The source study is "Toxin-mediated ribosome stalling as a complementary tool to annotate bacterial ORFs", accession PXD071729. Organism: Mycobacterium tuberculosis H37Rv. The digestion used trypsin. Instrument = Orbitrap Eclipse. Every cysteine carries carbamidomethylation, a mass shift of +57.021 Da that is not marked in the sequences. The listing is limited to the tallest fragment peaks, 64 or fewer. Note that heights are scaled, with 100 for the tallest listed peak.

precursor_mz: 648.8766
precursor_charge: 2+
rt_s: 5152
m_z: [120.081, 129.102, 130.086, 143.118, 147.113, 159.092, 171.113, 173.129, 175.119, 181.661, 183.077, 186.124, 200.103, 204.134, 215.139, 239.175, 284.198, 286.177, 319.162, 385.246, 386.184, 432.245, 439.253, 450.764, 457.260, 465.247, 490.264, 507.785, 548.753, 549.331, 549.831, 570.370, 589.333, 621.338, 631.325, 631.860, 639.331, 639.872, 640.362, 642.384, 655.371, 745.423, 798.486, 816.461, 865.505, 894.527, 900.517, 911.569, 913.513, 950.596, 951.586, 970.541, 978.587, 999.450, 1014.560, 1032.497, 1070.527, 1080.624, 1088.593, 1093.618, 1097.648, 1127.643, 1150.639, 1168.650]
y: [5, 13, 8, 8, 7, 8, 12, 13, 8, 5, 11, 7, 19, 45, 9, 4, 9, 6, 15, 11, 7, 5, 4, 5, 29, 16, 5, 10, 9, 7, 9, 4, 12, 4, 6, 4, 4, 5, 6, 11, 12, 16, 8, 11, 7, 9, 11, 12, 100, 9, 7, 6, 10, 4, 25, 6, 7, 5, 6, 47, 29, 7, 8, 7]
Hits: {"AQWLRPLLDGK": "secure, 99%"}
Modified residues: none | Calculated monoisotopic mass: 1295.7350 Da | Error: +2.8 ppm | Protein: Probable acyl-CoA dehydrogenase FadE2 (fadE2, P96831) | Observed mass: 1295.739 Da
Fragment matches: b9 = 1093.618, y2 = 204.134, y9 = 1097.648, b2 = 200.103, y3 = 319.162, y1-H2O = 129.102, y8 = 911.569, b5 = 655.371, b2-NH3 = 183.077, y6 = 642.384, b8 = 978.587, y9++ isotope = 549.831, a8 = 950.596, Imm-W = 159.092, y7 = 798.486, y1-NH3 = 130.086, b10 = 1150.639, y2-H2O = 186.124, b7 = 865.505, y9++ = 549.331, y1 = 147.113, b3 = 386.184, precursor-NH3++ = 640.362, y4 = 432.245, y9-NH3 = 1080.624, precursor-H2O++ = 639.872, PLLD internal = 439.253
Another precursor seems to contribute: VAITPAGVAELTR, charge 2, m/z 649.38; its peaks: b2 = 171.113, y1 = 175.119, b3 = 284.198, b4 = 385.246, y5 = 589.333, y7 = 745.423, y8 = 816.461, y9 = 913.513, y10 = 1014.560, y11 = 1127.643